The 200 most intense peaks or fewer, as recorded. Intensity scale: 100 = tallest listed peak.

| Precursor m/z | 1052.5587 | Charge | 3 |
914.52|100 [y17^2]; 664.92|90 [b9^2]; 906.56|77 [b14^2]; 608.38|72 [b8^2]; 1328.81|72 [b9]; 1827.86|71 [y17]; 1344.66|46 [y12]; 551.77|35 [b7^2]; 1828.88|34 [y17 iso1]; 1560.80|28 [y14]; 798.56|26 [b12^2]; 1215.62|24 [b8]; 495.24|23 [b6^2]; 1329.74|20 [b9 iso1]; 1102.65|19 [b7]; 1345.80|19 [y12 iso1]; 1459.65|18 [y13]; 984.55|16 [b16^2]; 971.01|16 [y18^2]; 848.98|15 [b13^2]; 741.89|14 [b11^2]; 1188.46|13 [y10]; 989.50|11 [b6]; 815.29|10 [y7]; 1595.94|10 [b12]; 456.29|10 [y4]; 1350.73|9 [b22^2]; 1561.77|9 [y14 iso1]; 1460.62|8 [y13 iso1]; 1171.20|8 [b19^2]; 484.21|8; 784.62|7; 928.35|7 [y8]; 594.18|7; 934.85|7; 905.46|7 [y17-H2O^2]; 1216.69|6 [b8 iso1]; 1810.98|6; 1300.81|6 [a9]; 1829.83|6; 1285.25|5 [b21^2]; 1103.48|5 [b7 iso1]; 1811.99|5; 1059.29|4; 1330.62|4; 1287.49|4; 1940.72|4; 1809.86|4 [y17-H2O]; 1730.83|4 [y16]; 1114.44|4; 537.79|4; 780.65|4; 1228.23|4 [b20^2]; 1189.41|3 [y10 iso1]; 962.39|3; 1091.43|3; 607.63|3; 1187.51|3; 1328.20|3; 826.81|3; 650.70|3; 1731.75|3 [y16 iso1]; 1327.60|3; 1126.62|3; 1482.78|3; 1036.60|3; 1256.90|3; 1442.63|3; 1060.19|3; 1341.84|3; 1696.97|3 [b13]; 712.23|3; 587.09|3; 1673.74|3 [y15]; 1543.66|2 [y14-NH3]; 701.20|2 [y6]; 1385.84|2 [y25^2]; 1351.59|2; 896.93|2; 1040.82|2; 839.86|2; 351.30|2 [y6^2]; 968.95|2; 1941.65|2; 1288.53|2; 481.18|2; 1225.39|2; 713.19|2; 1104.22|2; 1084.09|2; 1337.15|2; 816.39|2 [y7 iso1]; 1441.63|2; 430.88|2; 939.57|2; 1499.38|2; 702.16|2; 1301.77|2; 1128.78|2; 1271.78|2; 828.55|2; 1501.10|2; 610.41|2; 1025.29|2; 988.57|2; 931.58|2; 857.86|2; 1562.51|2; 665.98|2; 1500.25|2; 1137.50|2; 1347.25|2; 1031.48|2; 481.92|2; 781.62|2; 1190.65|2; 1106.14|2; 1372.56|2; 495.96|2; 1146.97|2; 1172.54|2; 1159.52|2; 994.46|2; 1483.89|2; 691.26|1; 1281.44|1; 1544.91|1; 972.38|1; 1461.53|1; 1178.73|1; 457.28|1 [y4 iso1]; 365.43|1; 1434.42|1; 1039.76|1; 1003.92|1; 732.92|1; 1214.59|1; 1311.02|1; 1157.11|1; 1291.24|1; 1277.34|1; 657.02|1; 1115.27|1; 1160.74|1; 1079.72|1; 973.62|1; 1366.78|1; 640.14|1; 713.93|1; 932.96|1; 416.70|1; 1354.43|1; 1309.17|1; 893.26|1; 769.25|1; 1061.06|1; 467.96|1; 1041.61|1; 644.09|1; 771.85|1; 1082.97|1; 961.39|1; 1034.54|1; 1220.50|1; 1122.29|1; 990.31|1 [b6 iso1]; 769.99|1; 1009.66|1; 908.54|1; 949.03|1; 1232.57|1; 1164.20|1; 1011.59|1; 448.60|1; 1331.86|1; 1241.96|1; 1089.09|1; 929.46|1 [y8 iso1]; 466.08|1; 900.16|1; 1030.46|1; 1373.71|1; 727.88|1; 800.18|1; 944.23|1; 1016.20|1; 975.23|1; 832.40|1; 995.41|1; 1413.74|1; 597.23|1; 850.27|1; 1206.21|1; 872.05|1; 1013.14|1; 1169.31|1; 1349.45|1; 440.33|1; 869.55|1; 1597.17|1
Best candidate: (+229.16)-RVPFMELIIPGITN(+0.98)GVEMLNNMPSPR
Estimated confidence: very high, 99%
Mods: a TMT 6/10/11-plex tag on the N-terminus and deamidation on N14; Precursor error: -0.0 ppm; Matched intensity: 77%; Bond coverage: 16 of 25; Protein's organism: Mus musculus; Measured neutral mass: 3154.654 Da; Residues the ladder does not order: V2-E6, G15-V16, E17-M18, P23-R26

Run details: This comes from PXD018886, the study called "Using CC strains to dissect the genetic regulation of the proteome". The sample comes from Mus musculus. Recorded for this sample: material: liver; strain: Collaborative Cross inbred strains (mixed); mixed: 10 Collaborative Cross mice of both sexes plus pooled reference channel. Digestion protease: trypsin. The instrument was Orbitrap Fusion Lumos, and the fragmentation method was CID. Low-resolution MS/MS; allow 0.5 m/z on fragment masses.